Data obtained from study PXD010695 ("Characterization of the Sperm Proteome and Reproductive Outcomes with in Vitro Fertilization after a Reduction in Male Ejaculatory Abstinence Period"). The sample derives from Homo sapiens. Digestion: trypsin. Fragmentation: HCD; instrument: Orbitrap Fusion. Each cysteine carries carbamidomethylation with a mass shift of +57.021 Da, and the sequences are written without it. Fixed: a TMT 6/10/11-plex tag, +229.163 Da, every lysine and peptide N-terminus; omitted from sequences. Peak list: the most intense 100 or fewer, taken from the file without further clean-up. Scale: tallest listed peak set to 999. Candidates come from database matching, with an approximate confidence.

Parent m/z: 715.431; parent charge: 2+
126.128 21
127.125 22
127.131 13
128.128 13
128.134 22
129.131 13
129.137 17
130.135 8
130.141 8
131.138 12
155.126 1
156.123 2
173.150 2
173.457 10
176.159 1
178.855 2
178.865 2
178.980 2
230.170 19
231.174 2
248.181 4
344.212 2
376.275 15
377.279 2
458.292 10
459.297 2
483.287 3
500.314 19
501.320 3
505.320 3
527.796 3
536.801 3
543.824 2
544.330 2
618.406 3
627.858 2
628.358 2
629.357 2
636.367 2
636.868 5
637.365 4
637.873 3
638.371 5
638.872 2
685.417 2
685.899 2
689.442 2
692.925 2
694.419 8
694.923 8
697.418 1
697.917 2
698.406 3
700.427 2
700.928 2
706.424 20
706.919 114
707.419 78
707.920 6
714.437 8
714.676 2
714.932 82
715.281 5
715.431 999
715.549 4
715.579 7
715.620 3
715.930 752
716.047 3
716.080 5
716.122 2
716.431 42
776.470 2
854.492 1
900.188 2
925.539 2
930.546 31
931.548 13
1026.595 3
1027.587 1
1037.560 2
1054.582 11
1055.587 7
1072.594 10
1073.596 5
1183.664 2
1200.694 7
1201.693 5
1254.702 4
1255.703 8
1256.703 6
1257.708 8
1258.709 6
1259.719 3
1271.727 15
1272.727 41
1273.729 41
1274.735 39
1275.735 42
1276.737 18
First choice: NRPGSALEK, probability 99%
PTMs: only the fixed ones | Elemental formula: C56[13C]8H110N16[15N]2O18 | Theoretical neutral mass: 1428.8455 Da | From protein: Cytochrome b-c1 complex subunit 1, mitochondrial (UQCRC1, P31930) | Protein's organism: Homo sapiens | Precursor neutral mass: 1428.847 Da
Fragment matches:
715.431 parent^2
706.919 parent-17^2
707.419 parent-17^2 iso1
930.546 y7
128.134 tag reporter
127.125 tag reporter
126.128 tag reporter
706.424 parent-18^2
230.170 tag ion
500.314 b2
129.137 tag reporter
376.275 y1
127.131 tag reporter
129.131 tag reporter
128.128 tag reporter
931.548 y7 iso1
131.138 tag reporter
1054.582 b8
130.141 tag reporter
130.135 tag reporter
1055.587 b8 iso1
707.920 parent-17^2 iso2
505.320 y2
501.320 b2 iso1
1026.595 a8
483.287 b2-17
527.796 b8^2
618.406 y3
377.279 y1 iso1
543.824 y8^2
689.442 y4
776.470 y5
344.212 b1
1037.560 b8-17
925.539 b7
231.174 tag ion iso1
544.330 y8^2 iso1